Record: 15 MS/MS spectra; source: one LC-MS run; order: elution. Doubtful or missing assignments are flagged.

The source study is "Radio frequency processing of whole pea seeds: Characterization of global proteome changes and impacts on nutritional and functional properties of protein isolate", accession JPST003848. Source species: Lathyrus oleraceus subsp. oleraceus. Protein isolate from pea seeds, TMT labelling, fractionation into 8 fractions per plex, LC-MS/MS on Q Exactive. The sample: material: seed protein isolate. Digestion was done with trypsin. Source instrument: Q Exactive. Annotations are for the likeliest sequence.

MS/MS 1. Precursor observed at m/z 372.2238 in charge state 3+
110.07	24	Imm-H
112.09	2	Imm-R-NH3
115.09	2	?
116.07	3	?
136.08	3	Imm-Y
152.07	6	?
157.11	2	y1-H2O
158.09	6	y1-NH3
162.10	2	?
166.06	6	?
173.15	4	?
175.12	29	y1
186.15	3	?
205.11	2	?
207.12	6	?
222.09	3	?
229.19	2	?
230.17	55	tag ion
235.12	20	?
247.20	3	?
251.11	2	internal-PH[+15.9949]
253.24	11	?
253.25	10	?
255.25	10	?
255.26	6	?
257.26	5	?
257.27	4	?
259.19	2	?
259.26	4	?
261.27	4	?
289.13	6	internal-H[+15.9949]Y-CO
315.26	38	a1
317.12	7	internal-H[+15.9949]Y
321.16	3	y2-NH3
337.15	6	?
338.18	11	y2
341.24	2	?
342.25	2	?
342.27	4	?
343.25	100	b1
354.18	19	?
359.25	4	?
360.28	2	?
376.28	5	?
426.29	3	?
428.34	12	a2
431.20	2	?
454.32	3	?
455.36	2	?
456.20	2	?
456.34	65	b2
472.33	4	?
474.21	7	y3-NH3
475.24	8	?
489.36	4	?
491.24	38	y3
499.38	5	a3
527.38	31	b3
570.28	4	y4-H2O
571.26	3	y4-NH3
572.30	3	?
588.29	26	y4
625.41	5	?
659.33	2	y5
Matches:
1) [+229.1629]-LLAPH[+15.9949]YR	0.65

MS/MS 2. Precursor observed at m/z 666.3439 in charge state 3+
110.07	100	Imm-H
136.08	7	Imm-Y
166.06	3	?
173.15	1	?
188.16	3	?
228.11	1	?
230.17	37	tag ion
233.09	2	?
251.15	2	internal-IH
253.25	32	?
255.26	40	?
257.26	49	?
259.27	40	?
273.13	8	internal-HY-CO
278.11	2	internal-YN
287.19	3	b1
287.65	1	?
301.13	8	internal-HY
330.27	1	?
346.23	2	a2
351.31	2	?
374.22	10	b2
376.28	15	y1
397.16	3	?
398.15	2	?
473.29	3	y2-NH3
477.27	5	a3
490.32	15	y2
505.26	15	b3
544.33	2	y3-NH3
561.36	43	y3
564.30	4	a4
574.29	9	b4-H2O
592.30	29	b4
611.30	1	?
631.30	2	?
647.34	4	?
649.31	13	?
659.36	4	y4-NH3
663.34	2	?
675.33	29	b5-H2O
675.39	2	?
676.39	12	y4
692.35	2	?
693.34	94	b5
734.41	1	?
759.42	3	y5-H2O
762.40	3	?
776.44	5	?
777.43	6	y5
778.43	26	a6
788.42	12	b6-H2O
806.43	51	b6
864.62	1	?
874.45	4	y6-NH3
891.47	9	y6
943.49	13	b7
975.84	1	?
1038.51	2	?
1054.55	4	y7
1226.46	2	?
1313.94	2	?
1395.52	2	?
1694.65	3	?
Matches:
1) [+229.1629]-GSMSTIHYNTN[+0.9840]ANK[+229.1629]	0.90
2) [+229.1629]-GSMSTIHYN[+0.9840]TNANK[+229.1629]	0.05
Positional isomers that this scan does not fully resolve.
Intensity explained: 72%
Cleavages seen: 13 of 13
Source protein: p54 protein (p54, O49927)

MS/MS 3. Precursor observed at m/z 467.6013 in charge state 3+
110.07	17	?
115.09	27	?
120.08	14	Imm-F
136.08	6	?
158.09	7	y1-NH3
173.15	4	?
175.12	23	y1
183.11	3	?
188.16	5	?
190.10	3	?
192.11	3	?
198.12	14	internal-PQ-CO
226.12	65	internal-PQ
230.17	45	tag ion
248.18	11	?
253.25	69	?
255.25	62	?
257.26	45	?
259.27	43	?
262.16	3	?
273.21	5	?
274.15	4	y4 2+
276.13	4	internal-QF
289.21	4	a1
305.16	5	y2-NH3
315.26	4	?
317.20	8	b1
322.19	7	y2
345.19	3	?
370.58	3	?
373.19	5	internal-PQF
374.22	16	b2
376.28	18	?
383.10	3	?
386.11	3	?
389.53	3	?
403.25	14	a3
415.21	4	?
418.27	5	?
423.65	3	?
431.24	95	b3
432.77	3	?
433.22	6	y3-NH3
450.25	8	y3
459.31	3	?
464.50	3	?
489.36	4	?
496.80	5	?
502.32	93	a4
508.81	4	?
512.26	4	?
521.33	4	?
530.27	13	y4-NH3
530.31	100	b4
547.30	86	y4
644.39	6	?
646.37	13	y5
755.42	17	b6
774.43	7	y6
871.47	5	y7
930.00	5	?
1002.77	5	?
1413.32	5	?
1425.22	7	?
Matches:
1) [+229.1629]-SGGVPQVPQFR	0.99
Intensity explained: 62%
Cleavages seen: 10 of 10
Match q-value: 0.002
Source protein: PPPDE domain-containing protein (KIW84_034560, A0A9D5B4J1)

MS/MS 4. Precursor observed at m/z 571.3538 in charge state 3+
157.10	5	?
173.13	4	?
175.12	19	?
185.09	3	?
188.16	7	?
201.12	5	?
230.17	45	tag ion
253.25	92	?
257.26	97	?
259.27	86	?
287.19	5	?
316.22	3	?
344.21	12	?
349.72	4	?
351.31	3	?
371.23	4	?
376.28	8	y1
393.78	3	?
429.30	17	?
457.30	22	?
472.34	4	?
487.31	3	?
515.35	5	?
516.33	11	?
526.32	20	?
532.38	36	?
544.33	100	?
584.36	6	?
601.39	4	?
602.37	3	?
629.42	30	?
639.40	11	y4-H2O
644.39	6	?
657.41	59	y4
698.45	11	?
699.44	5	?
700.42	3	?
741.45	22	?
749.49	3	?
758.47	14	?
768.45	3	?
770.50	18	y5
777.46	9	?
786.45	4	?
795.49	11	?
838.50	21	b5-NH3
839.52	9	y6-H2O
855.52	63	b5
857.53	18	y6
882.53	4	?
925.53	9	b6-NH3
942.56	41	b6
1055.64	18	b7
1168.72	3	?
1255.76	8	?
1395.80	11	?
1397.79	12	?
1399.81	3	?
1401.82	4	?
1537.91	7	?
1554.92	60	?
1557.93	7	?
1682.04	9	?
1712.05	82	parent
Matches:
1) [+229.1629]-LINERSLSPPK[+229.1629]	0.70
2) [+229.1629]-LNIERSLSPPK[+229.1629]	0.05
The order of two neighbouring residues is in doubt.

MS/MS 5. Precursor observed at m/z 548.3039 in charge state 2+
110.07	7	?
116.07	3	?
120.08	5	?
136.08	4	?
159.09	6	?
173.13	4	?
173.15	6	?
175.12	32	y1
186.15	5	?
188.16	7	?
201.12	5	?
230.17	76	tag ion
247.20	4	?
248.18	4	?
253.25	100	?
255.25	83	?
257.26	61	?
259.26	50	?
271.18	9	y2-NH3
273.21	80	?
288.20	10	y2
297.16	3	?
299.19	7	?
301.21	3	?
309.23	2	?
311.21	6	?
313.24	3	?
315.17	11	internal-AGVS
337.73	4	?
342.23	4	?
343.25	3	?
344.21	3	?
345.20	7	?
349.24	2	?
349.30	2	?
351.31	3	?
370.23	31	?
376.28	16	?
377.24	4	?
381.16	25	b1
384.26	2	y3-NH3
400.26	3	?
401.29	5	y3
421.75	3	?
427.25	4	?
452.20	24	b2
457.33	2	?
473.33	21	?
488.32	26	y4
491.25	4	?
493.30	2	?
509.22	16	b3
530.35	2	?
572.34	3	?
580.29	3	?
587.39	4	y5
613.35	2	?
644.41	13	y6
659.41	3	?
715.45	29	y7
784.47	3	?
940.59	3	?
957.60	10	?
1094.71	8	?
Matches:
1) [+229.1629]-C[+47.9847]AGVSLIR	0.40

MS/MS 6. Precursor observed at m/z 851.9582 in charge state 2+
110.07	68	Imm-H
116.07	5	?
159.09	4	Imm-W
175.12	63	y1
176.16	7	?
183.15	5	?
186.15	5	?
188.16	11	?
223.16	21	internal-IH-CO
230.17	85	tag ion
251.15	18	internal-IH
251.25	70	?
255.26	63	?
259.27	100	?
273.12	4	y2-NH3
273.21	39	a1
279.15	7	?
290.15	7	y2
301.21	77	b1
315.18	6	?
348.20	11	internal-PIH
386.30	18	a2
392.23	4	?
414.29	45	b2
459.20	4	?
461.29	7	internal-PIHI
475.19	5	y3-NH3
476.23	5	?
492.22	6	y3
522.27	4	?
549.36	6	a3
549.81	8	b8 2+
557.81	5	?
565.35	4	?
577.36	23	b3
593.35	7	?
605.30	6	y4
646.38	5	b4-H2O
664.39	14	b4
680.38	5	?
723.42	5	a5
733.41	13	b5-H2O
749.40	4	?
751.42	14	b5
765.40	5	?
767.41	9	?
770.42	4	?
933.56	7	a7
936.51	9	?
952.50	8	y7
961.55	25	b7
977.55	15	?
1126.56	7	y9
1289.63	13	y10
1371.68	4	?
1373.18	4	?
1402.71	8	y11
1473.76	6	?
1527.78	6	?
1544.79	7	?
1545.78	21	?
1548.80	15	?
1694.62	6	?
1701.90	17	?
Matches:
1) [+229.1629]-ALYSSPIHIW[+15.9949]DR	0.70

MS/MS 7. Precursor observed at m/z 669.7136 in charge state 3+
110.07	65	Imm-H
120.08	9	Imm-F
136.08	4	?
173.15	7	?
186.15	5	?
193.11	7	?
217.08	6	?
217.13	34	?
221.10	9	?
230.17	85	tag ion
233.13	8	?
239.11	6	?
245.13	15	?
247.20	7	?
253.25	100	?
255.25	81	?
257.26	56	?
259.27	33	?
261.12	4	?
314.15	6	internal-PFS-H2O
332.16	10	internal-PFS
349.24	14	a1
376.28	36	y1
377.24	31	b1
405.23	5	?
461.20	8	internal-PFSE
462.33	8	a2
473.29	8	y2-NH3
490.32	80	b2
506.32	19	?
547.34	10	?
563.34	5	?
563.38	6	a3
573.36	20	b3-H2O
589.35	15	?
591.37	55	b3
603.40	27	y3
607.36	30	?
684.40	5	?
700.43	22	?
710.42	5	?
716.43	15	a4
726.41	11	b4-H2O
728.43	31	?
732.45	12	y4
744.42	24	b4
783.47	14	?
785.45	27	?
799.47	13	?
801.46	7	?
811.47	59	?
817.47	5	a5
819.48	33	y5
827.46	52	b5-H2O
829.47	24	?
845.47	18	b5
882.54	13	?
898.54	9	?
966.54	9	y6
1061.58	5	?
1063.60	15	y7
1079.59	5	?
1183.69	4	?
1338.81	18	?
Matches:
1) [+229.1629]-FITH[+15.9949]TVPFSEINK[+229.1629]	0.20
2) [+229.1629]-FITHTVP[+15.9949]FSEINK[+229.1629]	0.15
Positional isomers that this scan does not fully resolve.

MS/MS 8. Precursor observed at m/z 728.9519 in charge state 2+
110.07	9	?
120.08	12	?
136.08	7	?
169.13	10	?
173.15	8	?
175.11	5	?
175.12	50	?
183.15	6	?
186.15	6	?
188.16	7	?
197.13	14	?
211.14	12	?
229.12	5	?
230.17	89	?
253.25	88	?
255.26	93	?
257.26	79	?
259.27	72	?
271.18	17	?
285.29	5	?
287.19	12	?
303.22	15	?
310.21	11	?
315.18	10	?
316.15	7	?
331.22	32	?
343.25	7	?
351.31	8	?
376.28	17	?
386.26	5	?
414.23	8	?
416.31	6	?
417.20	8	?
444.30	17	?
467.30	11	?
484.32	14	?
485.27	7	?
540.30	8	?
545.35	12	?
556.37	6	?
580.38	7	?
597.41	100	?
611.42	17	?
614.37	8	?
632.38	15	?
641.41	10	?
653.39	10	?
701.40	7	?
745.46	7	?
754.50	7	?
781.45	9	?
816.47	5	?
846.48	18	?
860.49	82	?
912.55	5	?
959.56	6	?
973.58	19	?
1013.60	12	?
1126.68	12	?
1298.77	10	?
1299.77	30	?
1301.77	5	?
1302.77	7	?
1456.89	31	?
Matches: unknown

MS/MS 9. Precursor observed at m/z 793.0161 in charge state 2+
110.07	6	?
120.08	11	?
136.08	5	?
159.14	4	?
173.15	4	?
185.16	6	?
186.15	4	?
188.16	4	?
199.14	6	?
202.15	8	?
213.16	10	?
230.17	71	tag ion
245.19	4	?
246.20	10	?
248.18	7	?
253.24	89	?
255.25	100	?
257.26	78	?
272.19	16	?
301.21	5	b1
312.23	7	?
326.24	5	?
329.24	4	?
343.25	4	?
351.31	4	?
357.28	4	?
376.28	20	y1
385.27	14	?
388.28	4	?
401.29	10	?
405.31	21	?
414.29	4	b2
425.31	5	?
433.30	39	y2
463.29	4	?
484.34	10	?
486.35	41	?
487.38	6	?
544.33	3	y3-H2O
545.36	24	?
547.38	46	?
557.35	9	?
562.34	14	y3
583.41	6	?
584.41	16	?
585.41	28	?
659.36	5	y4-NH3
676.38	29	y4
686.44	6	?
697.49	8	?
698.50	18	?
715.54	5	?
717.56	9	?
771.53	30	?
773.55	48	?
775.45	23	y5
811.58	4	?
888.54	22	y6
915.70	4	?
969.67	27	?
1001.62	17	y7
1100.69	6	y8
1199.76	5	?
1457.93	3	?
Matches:
1) [+229.1629]-AIAVLLVNEGK[+229.1629]	0.75

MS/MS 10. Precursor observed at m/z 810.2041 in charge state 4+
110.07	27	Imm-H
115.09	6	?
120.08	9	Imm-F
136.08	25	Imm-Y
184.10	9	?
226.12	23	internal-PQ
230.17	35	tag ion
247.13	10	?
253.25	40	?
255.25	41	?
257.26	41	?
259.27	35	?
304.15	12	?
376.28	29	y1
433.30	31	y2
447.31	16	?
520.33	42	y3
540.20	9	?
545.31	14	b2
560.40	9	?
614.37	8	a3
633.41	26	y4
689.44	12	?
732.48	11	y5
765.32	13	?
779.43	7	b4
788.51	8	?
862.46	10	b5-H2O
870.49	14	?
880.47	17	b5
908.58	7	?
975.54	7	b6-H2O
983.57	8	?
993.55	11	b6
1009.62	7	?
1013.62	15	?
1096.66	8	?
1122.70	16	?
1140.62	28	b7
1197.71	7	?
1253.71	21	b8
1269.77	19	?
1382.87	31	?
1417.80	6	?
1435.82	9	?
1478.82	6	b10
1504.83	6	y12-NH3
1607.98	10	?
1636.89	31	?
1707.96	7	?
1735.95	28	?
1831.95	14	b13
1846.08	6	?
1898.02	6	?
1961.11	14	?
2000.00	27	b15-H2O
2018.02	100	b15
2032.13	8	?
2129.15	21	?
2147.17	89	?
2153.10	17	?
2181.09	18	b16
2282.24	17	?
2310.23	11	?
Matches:
1) [+229.1629]-SK[+100.0160]PHTIFLPQHTDADYILVVLSGK[+229.1629]	0.90
Intensity explained: 45%
Cleavages seen: 15 of 23
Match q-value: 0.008

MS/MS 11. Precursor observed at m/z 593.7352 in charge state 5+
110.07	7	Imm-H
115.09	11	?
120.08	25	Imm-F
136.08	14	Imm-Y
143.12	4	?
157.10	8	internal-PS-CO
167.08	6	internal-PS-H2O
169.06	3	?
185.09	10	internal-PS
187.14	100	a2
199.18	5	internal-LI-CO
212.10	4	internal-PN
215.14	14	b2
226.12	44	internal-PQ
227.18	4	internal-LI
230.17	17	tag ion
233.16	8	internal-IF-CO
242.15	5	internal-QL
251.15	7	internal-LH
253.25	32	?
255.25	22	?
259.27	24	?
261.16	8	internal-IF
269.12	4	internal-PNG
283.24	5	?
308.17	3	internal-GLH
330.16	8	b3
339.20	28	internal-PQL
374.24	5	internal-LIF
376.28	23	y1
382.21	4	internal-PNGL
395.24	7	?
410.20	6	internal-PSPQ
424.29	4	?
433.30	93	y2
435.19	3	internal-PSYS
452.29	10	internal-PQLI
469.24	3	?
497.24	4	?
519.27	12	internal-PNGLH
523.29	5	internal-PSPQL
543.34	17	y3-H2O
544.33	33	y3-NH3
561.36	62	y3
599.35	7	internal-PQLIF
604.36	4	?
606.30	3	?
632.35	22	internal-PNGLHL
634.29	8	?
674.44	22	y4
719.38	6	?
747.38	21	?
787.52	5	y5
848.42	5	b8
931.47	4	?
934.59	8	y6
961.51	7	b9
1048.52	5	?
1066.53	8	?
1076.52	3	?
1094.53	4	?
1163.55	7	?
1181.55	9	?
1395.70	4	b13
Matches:
1) TIDPNGLHLPSYSPSPQLIFIIQGK[+229.1629]	0.90
Intensity explained: 77%
Cleavages seen: 11 of 24
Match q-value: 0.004

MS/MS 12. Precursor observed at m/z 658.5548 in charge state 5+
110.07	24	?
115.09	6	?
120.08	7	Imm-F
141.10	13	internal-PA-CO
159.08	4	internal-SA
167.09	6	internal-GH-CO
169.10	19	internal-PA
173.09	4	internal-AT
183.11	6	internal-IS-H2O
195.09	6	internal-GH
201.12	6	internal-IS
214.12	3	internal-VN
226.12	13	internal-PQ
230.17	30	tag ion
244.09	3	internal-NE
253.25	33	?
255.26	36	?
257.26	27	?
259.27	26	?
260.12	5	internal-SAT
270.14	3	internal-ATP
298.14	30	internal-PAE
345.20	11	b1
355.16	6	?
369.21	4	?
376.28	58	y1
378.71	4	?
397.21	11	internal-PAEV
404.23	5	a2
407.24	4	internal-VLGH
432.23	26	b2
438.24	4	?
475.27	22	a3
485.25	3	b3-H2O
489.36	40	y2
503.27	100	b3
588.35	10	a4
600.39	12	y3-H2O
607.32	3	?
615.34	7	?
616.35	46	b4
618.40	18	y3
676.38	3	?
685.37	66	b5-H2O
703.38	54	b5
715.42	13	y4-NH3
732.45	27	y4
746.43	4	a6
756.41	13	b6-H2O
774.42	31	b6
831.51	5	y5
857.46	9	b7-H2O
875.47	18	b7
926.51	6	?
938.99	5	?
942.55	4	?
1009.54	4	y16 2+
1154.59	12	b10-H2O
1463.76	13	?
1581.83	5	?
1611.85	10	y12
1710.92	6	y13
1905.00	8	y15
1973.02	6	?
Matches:
1) [+229.1629]-DSAISATPAEVLGHVFGLSPQEVNELK[+229.1629] and a sodium ion in place of a proton (+21.982 Da), position not fixed by the fragments	0.90
Source protein: Cupin type-1 domain-containing protein (KIW84_032049, A0A9D4XTC5)

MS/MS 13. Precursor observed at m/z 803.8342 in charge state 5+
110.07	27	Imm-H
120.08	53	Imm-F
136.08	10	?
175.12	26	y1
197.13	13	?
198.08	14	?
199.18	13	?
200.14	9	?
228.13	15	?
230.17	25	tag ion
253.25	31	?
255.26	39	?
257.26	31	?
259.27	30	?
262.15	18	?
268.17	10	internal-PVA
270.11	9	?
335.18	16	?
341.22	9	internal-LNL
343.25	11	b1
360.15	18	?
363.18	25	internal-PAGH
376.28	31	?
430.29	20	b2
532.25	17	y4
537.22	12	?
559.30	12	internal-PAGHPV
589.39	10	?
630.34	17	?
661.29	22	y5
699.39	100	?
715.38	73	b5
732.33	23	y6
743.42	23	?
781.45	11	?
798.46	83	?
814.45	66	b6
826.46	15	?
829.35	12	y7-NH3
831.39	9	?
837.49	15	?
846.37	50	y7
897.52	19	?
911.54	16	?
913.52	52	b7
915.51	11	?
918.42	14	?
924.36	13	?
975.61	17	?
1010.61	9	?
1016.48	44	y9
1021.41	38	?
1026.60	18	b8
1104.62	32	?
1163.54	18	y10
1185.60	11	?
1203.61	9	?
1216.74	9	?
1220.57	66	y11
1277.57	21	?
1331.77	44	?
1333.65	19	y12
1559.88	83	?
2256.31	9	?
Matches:
1) [+229.1629]-LSP[+15.9949]GDVVIIPAGHPVAITASSNLNLLGFGINAENNER	0.35

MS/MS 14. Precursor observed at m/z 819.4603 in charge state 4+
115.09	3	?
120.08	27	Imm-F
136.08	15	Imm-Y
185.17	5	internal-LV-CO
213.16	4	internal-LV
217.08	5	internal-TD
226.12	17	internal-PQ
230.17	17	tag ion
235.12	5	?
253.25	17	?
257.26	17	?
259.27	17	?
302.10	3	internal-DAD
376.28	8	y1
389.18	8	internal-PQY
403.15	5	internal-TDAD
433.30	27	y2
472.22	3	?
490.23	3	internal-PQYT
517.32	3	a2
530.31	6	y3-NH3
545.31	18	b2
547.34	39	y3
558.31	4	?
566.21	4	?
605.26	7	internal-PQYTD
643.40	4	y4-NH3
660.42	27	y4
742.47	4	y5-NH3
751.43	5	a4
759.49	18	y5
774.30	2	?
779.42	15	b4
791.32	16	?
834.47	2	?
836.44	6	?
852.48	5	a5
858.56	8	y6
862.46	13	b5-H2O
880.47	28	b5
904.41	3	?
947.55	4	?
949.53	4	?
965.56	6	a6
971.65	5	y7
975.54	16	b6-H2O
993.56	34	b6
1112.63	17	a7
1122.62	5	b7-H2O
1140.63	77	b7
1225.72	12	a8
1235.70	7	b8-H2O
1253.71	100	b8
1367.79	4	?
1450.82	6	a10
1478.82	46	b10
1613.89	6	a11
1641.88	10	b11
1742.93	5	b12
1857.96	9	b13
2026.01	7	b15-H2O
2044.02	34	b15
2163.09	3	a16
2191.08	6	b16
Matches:
1) [+229.1629]-SK[+100.0160]PHTLFLPQYTDADFILVVLNGK[+229.1629]	0.90
Intensity explained: 87%
Cleavages seen: 19 of 23
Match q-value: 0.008
Source protein: Vicilin 47k (vc-2, D3VNE2)

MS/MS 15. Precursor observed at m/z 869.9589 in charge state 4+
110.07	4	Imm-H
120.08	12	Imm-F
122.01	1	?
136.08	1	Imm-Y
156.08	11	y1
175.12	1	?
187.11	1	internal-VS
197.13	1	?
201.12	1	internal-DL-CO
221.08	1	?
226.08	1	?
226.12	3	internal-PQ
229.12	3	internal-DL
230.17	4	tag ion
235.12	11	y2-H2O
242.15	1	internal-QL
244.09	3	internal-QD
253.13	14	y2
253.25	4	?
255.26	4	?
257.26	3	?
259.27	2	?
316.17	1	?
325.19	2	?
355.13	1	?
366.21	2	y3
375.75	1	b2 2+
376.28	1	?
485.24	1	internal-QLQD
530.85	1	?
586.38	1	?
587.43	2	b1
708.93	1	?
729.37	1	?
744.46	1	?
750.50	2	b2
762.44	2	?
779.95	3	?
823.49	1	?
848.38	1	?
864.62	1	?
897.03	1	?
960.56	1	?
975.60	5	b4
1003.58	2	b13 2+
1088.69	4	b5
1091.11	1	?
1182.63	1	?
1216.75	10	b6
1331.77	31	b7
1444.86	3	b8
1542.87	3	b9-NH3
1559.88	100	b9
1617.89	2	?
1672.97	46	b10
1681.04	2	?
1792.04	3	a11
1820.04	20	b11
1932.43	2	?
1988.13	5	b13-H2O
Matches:
1) [+229.1629]-K[+229.1629]YPQLQDLDLFVSC[+45.9877]VEINEGALMLPH	0.90